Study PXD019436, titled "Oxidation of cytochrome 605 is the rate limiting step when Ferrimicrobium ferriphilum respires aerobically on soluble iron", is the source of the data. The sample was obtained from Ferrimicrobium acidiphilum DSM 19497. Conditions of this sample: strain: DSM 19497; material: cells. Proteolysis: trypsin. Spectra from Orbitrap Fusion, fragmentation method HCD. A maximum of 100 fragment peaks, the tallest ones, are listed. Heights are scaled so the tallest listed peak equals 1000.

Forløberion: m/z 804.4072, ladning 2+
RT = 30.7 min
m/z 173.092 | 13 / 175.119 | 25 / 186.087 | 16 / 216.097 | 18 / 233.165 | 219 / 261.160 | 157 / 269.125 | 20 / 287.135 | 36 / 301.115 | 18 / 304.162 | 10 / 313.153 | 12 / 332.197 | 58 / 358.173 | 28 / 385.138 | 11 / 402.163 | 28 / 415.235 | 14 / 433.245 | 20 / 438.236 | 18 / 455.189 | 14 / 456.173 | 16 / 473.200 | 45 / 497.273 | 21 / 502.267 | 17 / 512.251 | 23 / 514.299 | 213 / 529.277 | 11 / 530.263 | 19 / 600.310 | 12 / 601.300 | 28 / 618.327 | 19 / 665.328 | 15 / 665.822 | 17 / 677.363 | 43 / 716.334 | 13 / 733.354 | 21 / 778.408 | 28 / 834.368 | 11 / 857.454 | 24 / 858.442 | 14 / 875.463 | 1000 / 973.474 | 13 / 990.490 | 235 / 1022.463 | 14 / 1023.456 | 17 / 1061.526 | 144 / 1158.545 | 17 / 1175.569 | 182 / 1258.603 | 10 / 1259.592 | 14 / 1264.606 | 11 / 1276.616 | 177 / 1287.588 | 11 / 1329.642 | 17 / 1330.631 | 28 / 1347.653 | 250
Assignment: FIATNADPTYPLER
Chance of being right: 99%
Calculated mass: 1606.7991 Da | Mass error: +0.5 ppm | Bond coverage: 11 of 13 | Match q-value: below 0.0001 | Protein's organism: Ferrimicrobium acidiphilum | Observed mass: 1606.800 Da
Fragment assignments: 875.463 = y7; 1347.653 = y12; 990.490 = y8; 233.165 = a2; 514.299 = y4; 1175.569 = y10; 1276.616 = y11; 261.160 = b2; 1061.526 = y9; 332.197 = b3; 677.363 = y5; 287.135 = y2-NH3; 601.300 = b6-NH3; 402.163 = internal TNAD; 358.173 = internal ATNA; 1330.631 = y12-NH3; 778.408 = y6; 175.119 = y1; 857.454 = y7-H2O; 497.273 = y4-NH3; 733.354 = b7; 433.245 = b4; 618.327 = b6; 530.263 = b5-NH3; 216.097 = internal TN; 301.115 = internal NAD; 438.236 = y7 2+; 1158.545 = y10-NH3; 1329.642 = y12-H2O; 665.822 = y12-NH3 2+; 186.087 = internal NA; 665.328 = y12-H2O 2+; 415.235 = b4-H2O; 858.442 = y7-NH3; 1259.592 = y11-NH3; 173.092 = internal AT; 600.310 = b6-H2O; 529.277 = b5-H2O; 1258.603 = y11-H2O; 304.162 = y2